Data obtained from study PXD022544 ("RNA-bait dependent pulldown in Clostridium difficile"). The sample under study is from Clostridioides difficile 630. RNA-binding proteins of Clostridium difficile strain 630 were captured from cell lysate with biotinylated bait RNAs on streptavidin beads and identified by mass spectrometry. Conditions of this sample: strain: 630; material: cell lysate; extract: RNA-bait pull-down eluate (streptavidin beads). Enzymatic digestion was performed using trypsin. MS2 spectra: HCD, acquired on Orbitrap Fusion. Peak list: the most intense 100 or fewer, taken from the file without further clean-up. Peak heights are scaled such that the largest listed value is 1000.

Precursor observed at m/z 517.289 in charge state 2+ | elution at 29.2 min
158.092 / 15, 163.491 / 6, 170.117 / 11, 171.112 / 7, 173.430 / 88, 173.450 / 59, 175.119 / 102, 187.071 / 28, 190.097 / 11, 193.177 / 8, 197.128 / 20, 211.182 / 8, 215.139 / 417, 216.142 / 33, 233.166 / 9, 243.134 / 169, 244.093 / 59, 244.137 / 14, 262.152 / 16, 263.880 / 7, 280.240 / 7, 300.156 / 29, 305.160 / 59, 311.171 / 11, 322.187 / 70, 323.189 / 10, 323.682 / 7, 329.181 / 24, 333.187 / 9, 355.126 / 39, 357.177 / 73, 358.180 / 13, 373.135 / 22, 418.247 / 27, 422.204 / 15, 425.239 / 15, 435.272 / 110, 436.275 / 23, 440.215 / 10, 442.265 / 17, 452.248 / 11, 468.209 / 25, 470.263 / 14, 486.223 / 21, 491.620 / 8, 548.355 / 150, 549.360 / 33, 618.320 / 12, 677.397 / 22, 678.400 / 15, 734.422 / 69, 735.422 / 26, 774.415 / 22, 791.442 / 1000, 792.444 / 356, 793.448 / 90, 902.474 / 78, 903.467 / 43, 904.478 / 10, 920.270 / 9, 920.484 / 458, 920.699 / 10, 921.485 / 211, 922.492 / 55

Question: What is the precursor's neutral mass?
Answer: 1032.563 Da [(m/z − 1.00728) × 2].

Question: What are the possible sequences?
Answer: IEGGEIIFR (firm, 99%)

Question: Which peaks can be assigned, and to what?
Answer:
ion	m/z
y1	175.119
y2	322.187
y3	435.272
y4	548.355
y5	677.397
y6	734.422
y7	791.442
y8	920.484
b2	243.134
b3	300.156
b4	357.177
b5	486.223
y1-NH3	158.092
y2-NH3	305.160
y3-NH3	418.247
y7-NH3	774.415
y8-H2O	902.474
b5-H2O	468.209
a2	215.139
a4	329.181
internal EG	187.071
internal EGG	244.093
internal EGGE	373.135
a2 isotope	216.142
b2 isotope	244.137
y2 isotope	323.189
b4 isotope	358.180
y3 isotope	436.275
y4 isotope	549.360
y5 isotope	678.400
y6 isotope	735.422
y7 isotope	792.444
y7 2nd isotope	793.448
y8 isotope	921.485
y8 2nd isotope	922.492

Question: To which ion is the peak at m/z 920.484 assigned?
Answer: m/z 920.484, ion y8, the last 8 residues (EGGEIIFR), charge 1+.

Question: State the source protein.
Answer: ABC-type transport system, ATP-binding protein putative oligopeptide transport system (CD630_26710, Q183A5), residues 64 to 72.

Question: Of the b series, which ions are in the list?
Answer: b2, b3, b4 and b5.

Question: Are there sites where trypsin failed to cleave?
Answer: None were missed.